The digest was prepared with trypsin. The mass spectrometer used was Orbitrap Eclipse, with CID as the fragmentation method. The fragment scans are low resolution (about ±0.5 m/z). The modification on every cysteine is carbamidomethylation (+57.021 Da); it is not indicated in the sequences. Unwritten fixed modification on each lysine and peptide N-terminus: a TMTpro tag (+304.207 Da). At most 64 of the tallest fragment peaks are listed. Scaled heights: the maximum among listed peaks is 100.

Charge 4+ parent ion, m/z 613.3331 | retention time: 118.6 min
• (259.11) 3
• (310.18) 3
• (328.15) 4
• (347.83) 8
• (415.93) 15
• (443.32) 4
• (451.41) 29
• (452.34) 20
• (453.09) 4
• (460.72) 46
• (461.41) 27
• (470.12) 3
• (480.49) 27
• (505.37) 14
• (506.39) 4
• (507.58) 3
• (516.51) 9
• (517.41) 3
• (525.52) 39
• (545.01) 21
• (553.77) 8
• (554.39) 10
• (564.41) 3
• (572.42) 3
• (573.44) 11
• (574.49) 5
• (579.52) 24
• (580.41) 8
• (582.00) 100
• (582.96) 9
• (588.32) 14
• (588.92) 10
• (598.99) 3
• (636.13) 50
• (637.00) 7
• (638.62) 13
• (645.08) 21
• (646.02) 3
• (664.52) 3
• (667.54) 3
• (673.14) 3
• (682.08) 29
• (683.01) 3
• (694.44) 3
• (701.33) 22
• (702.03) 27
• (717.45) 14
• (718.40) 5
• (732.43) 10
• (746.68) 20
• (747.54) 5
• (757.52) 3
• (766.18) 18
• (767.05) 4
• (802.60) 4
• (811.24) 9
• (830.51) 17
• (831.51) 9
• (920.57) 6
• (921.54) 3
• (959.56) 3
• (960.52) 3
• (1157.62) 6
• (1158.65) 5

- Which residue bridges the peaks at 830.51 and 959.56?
  Peak-to-peak difference 129.05; matches glutamate (E), residue mass 129.04.

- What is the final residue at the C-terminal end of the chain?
  Lysine, symbol K.

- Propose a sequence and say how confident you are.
  VTPDIEESLLEPENEK
Confidence: firm

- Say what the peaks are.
  y1 +K = 451.41, y3 +NE = 694.44, y3++ = 347.83, y5 +PE = 920.57, y5++ = 460.72, y6++ +E = 525.52, y7++ +L = 582.00, y8++ +L = 638.62, y9++ +S = 682.08, y10++ +E = 746.68, y11++ +E = 811.24, b2 +VT = 505.37, b4 +PD = 717.45, b5 +I = 830.51, b5++ = 415.93, b6 +E = 959.56, b6++ = 480.49, b7++ +E = 545.01, b8++ +S = 588.32, b9++ +L = 645.08, b10++ +L = 701.33, b11++ +E = 766.18, b8-H2O = 1157.62, b8-H2O++ = 579.52, b9-H2O++ = 636.13, b2 13C = 506.39, b4 13C = 718.40, b5 13C = 831.51, y5 13C = 921.54, b8-H2O 13C = 1158.65

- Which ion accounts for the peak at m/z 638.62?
  m/z 638.62 is due to y8++, that is, the last 8 residues (LLEPENEK), charge 2+.

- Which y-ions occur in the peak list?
  y1, y3, y5, y6, y7, y8, y9, y10 and y11.

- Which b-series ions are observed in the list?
  b2, b4, b5, b6, b7, b8, b9, b10 and b11.

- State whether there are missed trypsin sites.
  Zero.